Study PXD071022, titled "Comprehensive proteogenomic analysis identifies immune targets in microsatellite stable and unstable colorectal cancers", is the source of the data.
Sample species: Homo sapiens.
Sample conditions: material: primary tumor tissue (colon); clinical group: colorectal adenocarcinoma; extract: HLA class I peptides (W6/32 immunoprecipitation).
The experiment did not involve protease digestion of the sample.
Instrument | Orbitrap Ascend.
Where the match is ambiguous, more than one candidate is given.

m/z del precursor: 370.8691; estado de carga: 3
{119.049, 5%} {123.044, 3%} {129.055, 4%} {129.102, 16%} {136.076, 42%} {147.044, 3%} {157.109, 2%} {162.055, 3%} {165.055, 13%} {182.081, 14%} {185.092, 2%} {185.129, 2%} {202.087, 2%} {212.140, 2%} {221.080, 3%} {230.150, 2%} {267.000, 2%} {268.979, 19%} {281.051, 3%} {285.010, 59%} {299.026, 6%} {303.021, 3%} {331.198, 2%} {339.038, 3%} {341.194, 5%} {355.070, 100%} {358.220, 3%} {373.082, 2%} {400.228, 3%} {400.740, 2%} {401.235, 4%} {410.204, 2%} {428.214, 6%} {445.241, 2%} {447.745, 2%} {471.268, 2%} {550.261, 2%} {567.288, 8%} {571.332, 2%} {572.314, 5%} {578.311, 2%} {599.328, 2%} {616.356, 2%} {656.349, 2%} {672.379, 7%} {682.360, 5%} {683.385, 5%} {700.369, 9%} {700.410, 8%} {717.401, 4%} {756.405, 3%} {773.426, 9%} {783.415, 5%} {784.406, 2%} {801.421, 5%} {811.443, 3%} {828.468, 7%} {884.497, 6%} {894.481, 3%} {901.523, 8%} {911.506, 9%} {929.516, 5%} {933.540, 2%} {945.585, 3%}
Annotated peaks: 136.076 (imm. Y), 182.081 (y1), 212.140 (b2-H2O), 230.150 (b2), 331.198 (b3), 428.214 (b4-NH3), 445.241 (b4), 471.268 (internal TNVR), 550.261 (y4-NH3), 567.288 (y4), 683.385 (b6-NH3), 700.410 (b6), 811.443 (b7-NH3), 828.468 (b7), 901.523 (a8), 911.506 (b8-H2O), 929.516 (b8)
Best candidate: KTTNVRQTY [99%]
Modifications: none; Molecular formula: C47H79N15O16; Mass error: +2.3 ppm; Share of listed intensity explained: 27%; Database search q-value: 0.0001; Observed mass: 1109.585 Da